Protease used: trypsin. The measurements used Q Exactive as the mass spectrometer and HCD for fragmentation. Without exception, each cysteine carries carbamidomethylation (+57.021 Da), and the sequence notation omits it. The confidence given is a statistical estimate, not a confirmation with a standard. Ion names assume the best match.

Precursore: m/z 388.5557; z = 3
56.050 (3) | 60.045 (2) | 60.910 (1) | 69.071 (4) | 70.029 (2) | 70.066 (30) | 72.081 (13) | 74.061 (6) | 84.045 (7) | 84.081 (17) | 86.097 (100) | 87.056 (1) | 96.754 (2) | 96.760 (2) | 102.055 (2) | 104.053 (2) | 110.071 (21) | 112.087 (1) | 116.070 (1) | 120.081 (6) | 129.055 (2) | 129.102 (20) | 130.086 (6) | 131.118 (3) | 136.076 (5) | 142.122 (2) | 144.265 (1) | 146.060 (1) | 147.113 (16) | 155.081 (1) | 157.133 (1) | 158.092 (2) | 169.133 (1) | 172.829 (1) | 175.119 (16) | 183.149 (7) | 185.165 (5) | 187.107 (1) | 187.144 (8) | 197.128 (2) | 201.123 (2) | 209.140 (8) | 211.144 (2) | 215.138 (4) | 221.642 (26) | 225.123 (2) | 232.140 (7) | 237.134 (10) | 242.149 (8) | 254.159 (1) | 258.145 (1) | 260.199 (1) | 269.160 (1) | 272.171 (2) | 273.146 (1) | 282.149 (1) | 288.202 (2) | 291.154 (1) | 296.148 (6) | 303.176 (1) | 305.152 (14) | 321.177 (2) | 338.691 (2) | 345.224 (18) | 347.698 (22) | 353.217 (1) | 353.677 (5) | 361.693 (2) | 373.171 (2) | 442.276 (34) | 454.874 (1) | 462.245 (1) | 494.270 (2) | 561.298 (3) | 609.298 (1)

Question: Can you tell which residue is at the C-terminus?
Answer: R, that is, arginine.

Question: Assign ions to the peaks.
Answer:
- y1 +R, 175.119
- y2 +G, 232.140
- y3 +L, 345.224
- y4 +P, 442.276
- y4^2, 221.642
- b2 +HV, 237.134
- b4 +KE, 494.270
- b5 +D, 609.298
- b5^2, 305.152
- b6^2 +I, 361.693
- y1-NH3, 158.092
- b5-H2O^2, 296.148
- a2, 209.140
- internal-IP-CO, 183.149
- internal-IP, 211.144
- internal-KE, 258.145
- internal-KED, 373.171
- Imm-P, 70.066
- Imm-V, 72.081
- Imm-E-H2O, 84.045
- Imm-K-NH3, 84.081
- Imm-L/I, 86.097
- Imm-E, 102.055
- Imm-H, 110.071
- Imm-R-NH3, 112.087

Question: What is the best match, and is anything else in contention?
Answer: HVKEDIPLGR [99%]

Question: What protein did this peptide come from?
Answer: Peroxisomal 2,4-dienoyl-CoA reductase [(3E)-enoyl-CoA-producing] (TRIADDRAFT_31628, B3S9I0, Trichoplax adhaerens), residues 225 to 234.

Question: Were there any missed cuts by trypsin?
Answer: 1, C-terminal to K3.

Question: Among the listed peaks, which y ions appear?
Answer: y1, y2, y3 and y4.

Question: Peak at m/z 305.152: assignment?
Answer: The m/z 305.152 peak is b5^2, meaning the first 5 residues (HVKED), charge 2+.